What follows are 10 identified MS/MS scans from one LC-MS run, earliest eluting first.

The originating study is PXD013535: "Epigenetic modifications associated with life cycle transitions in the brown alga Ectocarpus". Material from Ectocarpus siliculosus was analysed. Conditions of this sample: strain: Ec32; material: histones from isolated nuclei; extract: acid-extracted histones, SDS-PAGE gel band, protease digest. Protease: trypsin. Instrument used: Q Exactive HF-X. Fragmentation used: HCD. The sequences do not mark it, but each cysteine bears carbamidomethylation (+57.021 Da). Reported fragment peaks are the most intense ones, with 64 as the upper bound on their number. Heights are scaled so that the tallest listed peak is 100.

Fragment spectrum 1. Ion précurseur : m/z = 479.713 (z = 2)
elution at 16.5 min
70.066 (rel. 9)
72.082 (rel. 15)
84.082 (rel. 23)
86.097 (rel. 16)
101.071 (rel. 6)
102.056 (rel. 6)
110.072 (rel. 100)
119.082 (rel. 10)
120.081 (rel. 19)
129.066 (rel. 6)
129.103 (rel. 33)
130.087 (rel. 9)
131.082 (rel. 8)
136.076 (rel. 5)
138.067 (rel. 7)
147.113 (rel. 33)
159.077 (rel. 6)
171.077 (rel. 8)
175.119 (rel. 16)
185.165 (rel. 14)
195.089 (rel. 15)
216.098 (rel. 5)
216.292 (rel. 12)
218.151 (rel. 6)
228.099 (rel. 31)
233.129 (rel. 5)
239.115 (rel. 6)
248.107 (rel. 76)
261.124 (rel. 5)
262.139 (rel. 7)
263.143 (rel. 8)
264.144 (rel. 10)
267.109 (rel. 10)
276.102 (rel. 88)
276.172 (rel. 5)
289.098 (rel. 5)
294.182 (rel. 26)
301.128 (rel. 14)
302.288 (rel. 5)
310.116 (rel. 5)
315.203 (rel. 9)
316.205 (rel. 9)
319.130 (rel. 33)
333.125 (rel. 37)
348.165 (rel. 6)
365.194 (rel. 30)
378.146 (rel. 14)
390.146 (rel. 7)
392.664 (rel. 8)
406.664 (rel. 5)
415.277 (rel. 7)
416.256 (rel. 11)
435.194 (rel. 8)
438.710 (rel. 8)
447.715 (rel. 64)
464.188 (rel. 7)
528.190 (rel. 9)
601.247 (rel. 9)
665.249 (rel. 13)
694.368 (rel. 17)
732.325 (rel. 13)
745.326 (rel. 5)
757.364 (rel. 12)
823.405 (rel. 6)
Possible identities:
  HGDM[+15.9949]AHFK - very strong
Calculated mass: 957.4127 Da | Share of listed intensity explained: 41%
Ion assignments:
84.082  Imm-K-NH3
110.072  Imm-H
120.081  Imm-F
129.103  y1-H2O+
130.087  y1-NH3+
147.113  y1+
195.089  b2+
276.172  y2-H2O+
294.182  y2+
310.116  b3+
333.125  b6++
406.664  b7++
447.715  p-CH4SO++
464.188  b5-CH4SO+
528.190  b5+
601.247  b6-CH4SO+
665.249  b6+
757.364  y7-CH4SO+

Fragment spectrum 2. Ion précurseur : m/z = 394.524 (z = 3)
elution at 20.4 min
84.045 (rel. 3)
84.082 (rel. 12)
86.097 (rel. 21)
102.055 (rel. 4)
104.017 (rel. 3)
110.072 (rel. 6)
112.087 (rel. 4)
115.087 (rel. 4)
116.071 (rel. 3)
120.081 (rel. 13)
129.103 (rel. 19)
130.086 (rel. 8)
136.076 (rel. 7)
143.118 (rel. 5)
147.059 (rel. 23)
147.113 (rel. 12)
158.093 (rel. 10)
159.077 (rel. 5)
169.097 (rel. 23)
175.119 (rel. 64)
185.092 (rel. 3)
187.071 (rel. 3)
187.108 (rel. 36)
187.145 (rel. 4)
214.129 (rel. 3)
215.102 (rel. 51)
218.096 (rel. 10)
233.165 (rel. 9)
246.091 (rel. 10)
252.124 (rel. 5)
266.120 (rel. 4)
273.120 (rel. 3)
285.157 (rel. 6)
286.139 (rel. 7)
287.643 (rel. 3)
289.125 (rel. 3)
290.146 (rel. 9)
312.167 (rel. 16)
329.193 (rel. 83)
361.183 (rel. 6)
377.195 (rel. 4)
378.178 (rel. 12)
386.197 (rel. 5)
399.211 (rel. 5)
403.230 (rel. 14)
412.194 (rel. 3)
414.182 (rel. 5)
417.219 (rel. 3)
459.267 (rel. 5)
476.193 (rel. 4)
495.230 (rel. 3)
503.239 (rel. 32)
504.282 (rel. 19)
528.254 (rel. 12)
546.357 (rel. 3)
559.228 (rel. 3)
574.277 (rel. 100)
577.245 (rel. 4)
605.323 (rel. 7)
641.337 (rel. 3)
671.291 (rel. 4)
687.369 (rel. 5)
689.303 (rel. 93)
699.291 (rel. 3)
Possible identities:
  GRM[+15.9949]DTTTLDR - very strong
Calculated mass: 1180.5506 Da | Share of listed intensity explained: 21%
Ion assignments:
86.097  Imm-L/I
112.087  Imm-R-NH3
158.093  y1-NH3+
175.119  y1+
214.129  b2+
273.120  y2-NH3+
289.125  b5++
290.146  y2+
386.197  y3-NH3+
403.230  y3+
412.194  b4-CH4SO+
476.193  b4+
495.230  b9-H2O++
504.282  y4+
559.228  b5-H2O+
577.245  b5+
605.323  y5+

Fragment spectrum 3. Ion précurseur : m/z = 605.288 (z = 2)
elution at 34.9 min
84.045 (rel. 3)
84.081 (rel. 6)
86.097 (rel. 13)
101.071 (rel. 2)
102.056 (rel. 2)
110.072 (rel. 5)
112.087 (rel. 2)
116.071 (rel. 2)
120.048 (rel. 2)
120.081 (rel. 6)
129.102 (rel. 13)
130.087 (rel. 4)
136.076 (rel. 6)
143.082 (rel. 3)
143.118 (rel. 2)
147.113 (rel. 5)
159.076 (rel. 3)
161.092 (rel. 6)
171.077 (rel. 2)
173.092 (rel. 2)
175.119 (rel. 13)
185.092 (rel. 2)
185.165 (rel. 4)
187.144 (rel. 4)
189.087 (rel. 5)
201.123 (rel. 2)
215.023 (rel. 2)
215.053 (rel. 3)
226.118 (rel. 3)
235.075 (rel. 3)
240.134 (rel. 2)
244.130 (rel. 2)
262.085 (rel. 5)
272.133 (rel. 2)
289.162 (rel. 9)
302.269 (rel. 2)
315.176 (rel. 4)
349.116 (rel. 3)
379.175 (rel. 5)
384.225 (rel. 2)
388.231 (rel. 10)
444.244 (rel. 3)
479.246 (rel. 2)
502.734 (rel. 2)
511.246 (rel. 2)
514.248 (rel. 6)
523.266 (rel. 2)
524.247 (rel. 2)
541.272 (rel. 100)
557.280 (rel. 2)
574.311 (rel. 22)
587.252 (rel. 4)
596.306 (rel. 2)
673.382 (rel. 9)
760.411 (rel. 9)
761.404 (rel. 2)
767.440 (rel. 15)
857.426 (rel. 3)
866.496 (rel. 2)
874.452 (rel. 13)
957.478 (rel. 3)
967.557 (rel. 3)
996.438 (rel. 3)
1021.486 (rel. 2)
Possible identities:
  TSM[+15.9949]NSVWVNR - very strong
Calculated mass: 1208.5608 Da | Share of listed intensity explained: 31%
Ion assignments:
112.087  Imm-R-NH3
161.092  a2+
171.077  b2-H2O+
175.119  y1+
189.087  b2+
272.133  y2-NH3+
289.162  y2+
349.116  internal SM[+15.9949]N
388.231  y3+
479.246  y8-CH4SO++
502.734  y8-NH3++
511.246  y8++
557.280  y4-NH3+
574.311  y4+
673.382  y5+
760.411  y6+
857.426  y7-NH3+
874.452  y7+
1021.486  y8+

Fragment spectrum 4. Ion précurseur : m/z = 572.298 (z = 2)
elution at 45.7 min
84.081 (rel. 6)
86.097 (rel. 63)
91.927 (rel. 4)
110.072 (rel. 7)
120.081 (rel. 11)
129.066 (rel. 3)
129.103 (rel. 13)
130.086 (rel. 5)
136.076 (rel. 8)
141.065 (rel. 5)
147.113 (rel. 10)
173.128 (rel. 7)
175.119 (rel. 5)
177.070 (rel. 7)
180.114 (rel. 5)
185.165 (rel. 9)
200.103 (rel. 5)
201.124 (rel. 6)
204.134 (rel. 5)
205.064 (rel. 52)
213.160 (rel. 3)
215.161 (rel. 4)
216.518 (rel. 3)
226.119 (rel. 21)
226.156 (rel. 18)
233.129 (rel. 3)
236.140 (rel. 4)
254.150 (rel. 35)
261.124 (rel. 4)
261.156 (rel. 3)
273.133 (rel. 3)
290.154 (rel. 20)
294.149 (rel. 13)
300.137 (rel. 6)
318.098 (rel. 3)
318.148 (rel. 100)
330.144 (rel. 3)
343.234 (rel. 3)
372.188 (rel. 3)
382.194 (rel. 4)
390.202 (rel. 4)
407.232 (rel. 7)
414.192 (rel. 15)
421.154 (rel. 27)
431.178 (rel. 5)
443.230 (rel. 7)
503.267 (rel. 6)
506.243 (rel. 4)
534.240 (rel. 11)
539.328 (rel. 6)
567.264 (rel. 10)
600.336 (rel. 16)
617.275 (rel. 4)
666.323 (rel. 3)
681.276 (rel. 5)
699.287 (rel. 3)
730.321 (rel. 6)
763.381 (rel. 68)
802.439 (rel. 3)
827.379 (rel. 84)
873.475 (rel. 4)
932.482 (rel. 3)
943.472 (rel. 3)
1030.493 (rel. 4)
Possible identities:
  LSDDIPIENK - very strong
Calculated mass: 1142.5819 Da | Share of listed intensity explained: 18%
Ion assignments:
84.081  Imm-K-NH3
86.097  Imm-L/I
129.103  y1-H2O+
130.086  y1-NH3+
147.113  y1+
173.128  a2+
201.124  b2+
261.156  y2+
372.188  y3-H2O+
390.202  y3+
431.178  b4+
600.336  y5+
943.472  y8+
Likely interfering peptide: M[+15.9949]GIPYCIM[+15.9949]K (2+, m/z 572.76): b2+ 205.064, y2+ 294.149, b3+ 318.148, y3+ 407.232, y4+ 567.264, y6+ 827.379

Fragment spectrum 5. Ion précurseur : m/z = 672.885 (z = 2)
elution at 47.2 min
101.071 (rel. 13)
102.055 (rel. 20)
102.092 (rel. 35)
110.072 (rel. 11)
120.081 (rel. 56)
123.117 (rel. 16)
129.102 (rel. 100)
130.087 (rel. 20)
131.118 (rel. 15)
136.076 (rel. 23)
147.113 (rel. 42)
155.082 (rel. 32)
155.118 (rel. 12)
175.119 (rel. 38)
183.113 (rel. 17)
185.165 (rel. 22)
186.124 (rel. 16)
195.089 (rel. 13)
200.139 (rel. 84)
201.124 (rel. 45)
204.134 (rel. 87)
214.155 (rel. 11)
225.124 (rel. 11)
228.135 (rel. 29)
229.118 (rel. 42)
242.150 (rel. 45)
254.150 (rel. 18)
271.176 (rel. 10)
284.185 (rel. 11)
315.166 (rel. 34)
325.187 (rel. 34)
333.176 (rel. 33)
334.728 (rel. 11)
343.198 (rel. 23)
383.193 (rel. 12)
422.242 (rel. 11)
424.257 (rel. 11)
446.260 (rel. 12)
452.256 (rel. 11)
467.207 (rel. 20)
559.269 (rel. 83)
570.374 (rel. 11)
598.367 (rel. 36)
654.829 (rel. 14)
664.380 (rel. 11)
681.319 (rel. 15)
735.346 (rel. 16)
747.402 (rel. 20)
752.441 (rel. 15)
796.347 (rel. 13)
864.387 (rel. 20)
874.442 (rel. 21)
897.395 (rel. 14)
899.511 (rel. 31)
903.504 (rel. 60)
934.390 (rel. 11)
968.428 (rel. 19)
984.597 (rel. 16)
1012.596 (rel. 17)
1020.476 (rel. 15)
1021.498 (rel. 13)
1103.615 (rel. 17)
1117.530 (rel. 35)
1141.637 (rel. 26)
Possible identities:
  RLQTVPGFIEGK - very strong
Calculated mass: 1343.7561 Da | Share of listed intensity explained: 41%
Ion assignments:
101.071  Imm-Q
102.055  Imm-E
120.081  Imm-F
129.102  y1-H2O+
130.087  y1-NH3+
147.113  y1+
186.124  y2-H2O+
204.134  y2+
254.150  internal VPG
315.166  y3-H2O+
325.187  internal LQT-H2O
333.176  y3+
343.198  internal LQT
446.260  y4+
570.374  a5+
598.367  b5+
747.402  y7+
752.441  b7+
899.511  b8+
984.597  a9+
1012.596  b9+
1141.637  b10+

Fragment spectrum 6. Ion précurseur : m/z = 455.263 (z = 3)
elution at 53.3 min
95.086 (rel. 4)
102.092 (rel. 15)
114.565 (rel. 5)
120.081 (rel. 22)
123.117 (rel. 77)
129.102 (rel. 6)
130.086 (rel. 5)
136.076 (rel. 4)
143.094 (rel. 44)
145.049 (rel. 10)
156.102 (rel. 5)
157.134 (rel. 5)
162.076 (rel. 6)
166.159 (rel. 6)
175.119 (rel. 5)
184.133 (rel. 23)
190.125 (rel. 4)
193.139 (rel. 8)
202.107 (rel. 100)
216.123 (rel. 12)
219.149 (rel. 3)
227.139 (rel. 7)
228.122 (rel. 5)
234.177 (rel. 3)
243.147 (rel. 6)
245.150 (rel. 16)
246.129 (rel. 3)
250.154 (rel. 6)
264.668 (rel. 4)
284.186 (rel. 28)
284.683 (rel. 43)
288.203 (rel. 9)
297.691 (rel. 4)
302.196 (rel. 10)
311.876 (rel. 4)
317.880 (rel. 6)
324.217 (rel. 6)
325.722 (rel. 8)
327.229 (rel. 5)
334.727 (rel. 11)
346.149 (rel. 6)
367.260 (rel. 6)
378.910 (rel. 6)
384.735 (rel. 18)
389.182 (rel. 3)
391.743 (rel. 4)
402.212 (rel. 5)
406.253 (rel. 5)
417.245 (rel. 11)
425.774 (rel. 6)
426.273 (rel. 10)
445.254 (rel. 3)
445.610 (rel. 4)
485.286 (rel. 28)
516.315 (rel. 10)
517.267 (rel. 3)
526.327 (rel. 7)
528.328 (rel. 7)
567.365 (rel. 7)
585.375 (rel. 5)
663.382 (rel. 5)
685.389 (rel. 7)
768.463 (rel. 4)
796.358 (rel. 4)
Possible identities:
  AIKPYGAFVEIR - strong
Calculated mass: 1362.7660 Da | Share of listed intensity explained: 10%
Ion assignments:
120.081  Imm-F
136.076  Imm-Y
157.134  a2+
175.119  y1+
288.203  y2+
417.245  y3+
516.315  y4+
663.382  y5+

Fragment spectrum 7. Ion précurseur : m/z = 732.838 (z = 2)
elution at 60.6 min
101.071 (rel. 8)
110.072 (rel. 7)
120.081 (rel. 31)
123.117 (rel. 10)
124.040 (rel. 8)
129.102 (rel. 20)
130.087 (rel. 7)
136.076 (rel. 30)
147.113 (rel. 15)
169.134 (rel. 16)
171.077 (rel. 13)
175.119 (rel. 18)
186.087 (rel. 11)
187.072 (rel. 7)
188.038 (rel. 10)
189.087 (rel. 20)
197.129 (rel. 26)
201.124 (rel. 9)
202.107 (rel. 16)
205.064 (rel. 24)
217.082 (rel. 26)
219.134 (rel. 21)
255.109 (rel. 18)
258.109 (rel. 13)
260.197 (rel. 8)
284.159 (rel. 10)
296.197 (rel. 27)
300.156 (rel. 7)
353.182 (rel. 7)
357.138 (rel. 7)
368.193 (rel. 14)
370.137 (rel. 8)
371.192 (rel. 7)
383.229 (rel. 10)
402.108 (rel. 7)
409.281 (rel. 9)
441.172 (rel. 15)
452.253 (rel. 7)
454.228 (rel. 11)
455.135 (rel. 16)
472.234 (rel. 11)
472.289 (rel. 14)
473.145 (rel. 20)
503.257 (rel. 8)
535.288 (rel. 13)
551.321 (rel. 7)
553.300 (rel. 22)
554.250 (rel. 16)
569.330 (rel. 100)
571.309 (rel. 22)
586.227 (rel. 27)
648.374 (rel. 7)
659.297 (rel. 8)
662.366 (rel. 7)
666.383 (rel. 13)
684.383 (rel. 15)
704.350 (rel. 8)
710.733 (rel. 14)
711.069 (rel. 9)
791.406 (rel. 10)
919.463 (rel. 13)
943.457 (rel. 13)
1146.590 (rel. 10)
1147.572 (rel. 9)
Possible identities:
  SETGFCVDPPDLK - strong
Calculated mass: 1463.6602 Da | Share of listed intensity explained: 28%
Ion assignments:
120.081  Imm-F
129.102  y1-H2O+
130.087  y1-NH3+
147.113  y1+
189.087  a2+
217.082  b2+
260.197  y2+
357.138  b4-H2O+
472.234  y8++
551.321  y5-H2O+
569.330  y5+
943.457  y8+

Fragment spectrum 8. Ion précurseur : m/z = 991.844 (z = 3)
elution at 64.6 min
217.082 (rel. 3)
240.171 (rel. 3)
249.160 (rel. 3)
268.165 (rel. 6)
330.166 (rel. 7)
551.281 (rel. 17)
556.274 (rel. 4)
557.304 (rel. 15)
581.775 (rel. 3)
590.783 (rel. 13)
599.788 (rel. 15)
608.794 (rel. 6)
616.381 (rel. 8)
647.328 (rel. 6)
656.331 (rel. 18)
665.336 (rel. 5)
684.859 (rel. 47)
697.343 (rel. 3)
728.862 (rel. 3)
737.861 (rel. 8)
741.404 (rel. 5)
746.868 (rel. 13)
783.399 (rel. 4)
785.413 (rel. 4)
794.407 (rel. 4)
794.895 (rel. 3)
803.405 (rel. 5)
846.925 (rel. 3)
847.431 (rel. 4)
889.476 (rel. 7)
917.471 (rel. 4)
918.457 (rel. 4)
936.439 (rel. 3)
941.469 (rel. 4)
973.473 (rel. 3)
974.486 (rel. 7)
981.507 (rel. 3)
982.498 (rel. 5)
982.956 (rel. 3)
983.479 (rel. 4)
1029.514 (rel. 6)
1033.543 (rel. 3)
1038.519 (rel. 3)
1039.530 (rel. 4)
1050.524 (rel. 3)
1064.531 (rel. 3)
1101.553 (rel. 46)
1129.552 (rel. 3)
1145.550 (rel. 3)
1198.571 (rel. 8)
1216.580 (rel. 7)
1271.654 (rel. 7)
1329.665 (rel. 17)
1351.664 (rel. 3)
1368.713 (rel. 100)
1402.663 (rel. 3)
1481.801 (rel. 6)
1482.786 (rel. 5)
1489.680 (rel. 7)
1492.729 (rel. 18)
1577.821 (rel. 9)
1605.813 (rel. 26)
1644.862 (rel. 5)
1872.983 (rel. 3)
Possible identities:
  ERATVPEGTSTSIYIPGLPDSADKEAIR - strong
Calculated mass: 2972.5091 Da | Share of listed intensity explained: 78%
Ion assignments:
268.165  internal IPG
551.281  y10++
556.274  b11-H2O++
557.304  b5+
599.788  b12-H2O++
608.794  b12++
616.381  y5+
656.331  b13-H2O++
665.336  b13++
684.859  y13++
737.861  b14-H2O++
741.404  y14++
746.868  b14++
783.399  b7+
785.413  y7-NH3+
794.407  b15-H2O++
794.895  b15-NH3++
803.405  b15++
889.476  y8+
941.469  b9+
1101.553  y10+
1129.552  b11+
1198.571  b12-H2O+
1216.580  b12+
1271.654  y12+
1329.665  b13+
1368.713  y13+
1481.801  y14+
1492.729  b14+
1577.821  a15+
1605.813  b15+
1644.862  y15+
1872.983  b18+

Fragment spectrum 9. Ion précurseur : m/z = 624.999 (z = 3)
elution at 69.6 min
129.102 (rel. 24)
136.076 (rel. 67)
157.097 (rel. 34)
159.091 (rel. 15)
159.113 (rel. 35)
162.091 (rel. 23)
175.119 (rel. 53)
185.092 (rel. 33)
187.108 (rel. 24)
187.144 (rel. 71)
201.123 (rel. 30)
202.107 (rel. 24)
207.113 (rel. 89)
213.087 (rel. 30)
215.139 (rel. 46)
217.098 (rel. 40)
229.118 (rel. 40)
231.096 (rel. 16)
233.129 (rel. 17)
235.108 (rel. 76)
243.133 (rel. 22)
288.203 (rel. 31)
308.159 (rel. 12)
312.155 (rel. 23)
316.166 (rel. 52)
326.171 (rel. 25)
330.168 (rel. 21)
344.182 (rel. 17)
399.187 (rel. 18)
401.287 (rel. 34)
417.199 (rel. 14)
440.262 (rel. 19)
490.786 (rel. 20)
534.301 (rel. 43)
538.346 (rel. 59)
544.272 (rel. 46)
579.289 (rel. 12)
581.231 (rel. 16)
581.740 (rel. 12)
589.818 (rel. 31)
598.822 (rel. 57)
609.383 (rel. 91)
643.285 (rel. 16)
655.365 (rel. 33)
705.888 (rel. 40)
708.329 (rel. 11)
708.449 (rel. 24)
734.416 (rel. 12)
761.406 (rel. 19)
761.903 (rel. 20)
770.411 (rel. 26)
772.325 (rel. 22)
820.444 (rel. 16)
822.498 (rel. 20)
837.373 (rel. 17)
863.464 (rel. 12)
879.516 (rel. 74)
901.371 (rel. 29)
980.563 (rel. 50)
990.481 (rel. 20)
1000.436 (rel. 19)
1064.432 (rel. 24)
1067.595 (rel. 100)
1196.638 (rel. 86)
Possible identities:
  FSVETIESTGNVAHLLR - very strong
Calculated mass: 1871.9741 Da | Share of listed intensity explained: 75%
Ion assignments:
159.113  internal SV-CO
175.119  y1+
187.108  internal SV
187.144  internal TI-CO
201.123  internal VE-CO
207.113  a2+
213.087  internal ET-H2O
215.139  internal TI
217.098  b2-H2O+
229.118  internal VE
231.096  internal ET
235.108  b2+
243.133  internal IE
288.203  y2+
312.155  internal VET-H2O
316.166  b3-H2O+
326.171  internal ETI-H2O
330.168  internal VET
344.182  internal ETI
401.287  y3+
417.199  internal SVET
440.262  y8++
490.786  y9++
534.301  y10++
538.346  y4+
589.818  y11-H2O++
598.822  y11++
609.383  y5+
655.365  y12++
705.888  y13++
708.449  y6+
761.406  y14-H2O++
761.903  y14-NH3++
770.411  y14++
822.498  y7+
863.464  y16++
879.516  y8+
980.563  y9+
1067.595  y10+
1196.638  y11+

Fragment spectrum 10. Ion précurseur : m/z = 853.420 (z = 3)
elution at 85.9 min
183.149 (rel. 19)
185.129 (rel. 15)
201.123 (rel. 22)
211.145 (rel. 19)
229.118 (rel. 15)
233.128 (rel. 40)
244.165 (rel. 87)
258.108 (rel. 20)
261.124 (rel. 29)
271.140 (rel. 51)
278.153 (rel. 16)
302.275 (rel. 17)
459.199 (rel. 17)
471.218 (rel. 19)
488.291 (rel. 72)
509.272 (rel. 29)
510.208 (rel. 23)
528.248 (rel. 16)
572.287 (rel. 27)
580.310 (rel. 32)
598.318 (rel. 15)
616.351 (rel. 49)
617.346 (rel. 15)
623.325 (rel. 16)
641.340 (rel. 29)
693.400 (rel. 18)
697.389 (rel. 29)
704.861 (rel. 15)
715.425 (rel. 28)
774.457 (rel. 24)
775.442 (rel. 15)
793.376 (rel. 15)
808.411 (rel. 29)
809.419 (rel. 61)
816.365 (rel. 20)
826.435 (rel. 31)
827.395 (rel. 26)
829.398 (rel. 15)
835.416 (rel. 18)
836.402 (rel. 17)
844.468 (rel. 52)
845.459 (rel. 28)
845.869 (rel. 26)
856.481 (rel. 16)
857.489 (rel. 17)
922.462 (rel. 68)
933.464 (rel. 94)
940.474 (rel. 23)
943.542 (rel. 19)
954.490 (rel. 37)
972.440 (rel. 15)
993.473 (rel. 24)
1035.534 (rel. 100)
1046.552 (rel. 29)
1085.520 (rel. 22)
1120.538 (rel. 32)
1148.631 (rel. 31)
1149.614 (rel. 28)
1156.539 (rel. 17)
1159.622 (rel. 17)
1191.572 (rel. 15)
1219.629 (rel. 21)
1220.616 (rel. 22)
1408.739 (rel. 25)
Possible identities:
  APSAGTLVEQMAADGDTVEVGAPLMK - strong
Calculated mass: 2557.2404 Da | Share of listed intensity explained: 28%
Ion assignments:
258.108  internal AAD
261.124  y2-NH3+
278.153  y2+
488.291  y4+
580.310  y11++
598.318  b7+
616.351  y6+
697.389  b8+
715.425  y7+
808.411  b9-H2O+
826.435  b9+
844.468  y8+
943.542  y9+
954.490  b10+
972.440  y19-NH3++
1085.520  b11+
1159.622  y11+
Likely interfering peptide: AAQEAGIGELPPEGEYAVGNIFVPK (3+, m/z 852.77): y2+ 244.165, b3+ 271.140, b5+ 471.218, y7+ 774.457, b9+ 827.395, b10+ 940.474